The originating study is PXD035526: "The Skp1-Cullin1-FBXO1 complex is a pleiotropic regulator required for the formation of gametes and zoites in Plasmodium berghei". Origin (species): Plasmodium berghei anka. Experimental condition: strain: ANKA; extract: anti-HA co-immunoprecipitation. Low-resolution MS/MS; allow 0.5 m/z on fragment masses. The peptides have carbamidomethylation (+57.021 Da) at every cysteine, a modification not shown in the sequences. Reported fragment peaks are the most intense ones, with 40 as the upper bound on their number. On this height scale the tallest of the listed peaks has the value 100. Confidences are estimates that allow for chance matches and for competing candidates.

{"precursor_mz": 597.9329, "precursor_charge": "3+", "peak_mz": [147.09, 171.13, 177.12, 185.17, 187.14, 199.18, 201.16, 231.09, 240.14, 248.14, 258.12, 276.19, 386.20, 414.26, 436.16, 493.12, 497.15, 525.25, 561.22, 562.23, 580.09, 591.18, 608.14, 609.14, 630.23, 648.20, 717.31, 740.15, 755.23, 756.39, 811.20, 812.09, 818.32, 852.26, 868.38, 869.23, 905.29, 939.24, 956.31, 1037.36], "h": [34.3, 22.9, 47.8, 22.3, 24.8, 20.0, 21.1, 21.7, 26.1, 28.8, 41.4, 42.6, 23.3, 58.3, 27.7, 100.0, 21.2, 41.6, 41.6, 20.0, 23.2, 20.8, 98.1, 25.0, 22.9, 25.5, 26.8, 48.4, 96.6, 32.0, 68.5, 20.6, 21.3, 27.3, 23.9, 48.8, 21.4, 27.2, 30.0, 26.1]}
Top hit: KGDIFSSTSNFDGCEK, 99%
Elemental formula: C75H114N20O29S | Theoretical neutral mass: 1790.7781 Da | Precursor error: -0.7 ppm | Bond coverage: 11 of 15
Annotated peaks: [(147.09, "y1"), (276.19, "y2"), (436.16, "y3"), (493.12, "y4"), (608.14, "y5"), (755.23, "y6"), (869.23, "y7"), (956.31, "y8"), (414.26, "b4"), (561.22, "b5"), (648.20, "b6"), (1037.36, "b10"), (258.12, "y2-H2O"), (591.18, "y5-NH3"), (852.26, "y7-NH3"), (939.24, "y8-NH3"), (630.23, "b6-H2O"), (717.31, "b7-H2O"), (818.32, "b8-H2O"), (386.20, "a4"), (562.23, "b5+i"), (609.14, "y5+i"), (756.39, "y6+i")]